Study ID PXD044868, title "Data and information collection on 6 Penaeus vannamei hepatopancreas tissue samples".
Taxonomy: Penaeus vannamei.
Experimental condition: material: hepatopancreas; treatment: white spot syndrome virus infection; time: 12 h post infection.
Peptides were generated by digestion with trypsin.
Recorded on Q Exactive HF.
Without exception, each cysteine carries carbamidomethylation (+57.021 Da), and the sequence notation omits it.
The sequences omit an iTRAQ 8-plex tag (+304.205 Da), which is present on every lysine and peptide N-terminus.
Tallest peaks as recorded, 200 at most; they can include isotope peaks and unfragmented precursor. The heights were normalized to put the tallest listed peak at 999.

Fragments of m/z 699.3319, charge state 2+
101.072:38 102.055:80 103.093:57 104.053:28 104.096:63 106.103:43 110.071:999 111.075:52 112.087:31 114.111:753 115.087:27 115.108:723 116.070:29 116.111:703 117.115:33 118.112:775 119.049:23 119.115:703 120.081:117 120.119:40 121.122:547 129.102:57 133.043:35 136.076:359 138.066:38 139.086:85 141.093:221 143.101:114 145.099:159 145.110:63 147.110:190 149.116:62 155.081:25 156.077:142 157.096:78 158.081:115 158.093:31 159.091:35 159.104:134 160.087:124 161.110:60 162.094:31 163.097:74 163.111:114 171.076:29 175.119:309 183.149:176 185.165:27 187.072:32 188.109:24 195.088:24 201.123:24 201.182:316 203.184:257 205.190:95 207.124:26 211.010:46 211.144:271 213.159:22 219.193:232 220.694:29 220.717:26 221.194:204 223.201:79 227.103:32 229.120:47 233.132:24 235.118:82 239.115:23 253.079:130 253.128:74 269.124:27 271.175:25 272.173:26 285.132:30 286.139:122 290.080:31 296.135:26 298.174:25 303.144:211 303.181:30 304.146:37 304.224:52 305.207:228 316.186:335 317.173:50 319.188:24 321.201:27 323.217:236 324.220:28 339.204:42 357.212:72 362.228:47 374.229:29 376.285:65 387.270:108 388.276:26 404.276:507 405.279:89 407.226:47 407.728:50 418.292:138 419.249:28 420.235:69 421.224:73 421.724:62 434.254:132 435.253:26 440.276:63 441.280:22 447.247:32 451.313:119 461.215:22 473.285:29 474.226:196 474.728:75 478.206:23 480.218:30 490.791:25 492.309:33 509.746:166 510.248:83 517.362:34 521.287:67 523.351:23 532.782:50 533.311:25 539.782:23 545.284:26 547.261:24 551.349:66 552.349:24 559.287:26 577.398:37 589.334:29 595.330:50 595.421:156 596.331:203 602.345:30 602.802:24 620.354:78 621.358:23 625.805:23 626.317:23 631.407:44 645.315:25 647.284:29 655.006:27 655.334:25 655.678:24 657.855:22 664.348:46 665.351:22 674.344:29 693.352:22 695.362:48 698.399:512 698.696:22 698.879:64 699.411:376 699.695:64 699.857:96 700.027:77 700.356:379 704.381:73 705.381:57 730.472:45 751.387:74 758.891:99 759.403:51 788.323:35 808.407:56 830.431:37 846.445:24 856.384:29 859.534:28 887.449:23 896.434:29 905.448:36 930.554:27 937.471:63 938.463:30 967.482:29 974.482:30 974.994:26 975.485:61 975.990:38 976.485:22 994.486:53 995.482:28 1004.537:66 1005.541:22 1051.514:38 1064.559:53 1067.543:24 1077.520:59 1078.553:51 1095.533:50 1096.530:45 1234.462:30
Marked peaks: 303.144 y2, 461.215 y4, 647.284 y6, 434.254 b1, 521.287 b2, 620.354 b3, 751.387 b4, 808.407 b5, 937.471 b6, 994.486 b7, 1095.533 b8, 285.132 y2-H2O, 602.345 b3-H2O, 1077.520 b8-H2O, 102.055 Imm-E, 104.053 Imm-M, 110.071 Imm-H, 114.111 reporter, 115.108 reporter, 116.111 reporter, 117.115 reporter, 118.112 reporter, 119.115 reporter, 120.119 reporter, 121.122 reporter, 111.075 Imm-H 13C, 304.146 y2 13C, 435.253 b1 13C, 621.358 b3 13C, 995.482 b7 13C, 1096.530 b8 13C
Likeliest peptide: ESVMGEGTHF 85%
Precursor error: -7.7 ppm
Explained intensity: 34%
Observed mass: 1396.649 Da
Stretches of unproven order: H9-F10